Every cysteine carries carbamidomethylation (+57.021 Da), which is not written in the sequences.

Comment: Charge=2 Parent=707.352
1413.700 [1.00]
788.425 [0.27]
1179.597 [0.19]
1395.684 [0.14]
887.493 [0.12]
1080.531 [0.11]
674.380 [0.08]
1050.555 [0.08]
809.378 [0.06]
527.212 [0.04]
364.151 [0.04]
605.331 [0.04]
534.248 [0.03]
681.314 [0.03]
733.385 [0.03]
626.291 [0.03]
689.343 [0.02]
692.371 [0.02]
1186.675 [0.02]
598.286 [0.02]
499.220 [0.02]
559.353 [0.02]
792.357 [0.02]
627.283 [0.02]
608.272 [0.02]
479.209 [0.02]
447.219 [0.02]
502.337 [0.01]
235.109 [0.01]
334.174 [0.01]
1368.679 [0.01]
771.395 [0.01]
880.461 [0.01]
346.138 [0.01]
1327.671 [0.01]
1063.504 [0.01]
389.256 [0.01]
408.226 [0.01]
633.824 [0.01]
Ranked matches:
* SFVGK[+86.0368]QFSANDK - 90%
Monoisotopic mass: 1412.6936 Da | Share of listed intensity explained: 59% | Cleavages seen: 6 of 11 | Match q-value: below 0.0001 | Protein match: Phosphoglucomutase-1 (Pgm1, Q9D0F9) | Position in protein: 453-464 | Observed mass: 1412.689 Da | Order taken from the database: S1-F2, G4-K5, A9-K12
Peak labels:
- 1413.700: prec
- 1179.597: y10
- 1080.531: y9
- 809.378: y7
- 605.331: b5
- 534.248: y5
- 681.314: y6
- 733.385: b6
- 792.357: y7-NH3
- 447.219: y4
- 235.109: b2
- 334.174: b3
- 880.461: b7
- 1063.504: y9-NH3

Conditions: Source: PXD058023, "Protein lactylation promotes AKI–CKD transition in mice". This one is from Mus musculus. Digestion enzyme: trypsin. Acquisition instrument: timsTOF Pro. Where isotope peaks gave a fragment's charge, it was converted to its singly charged m/z.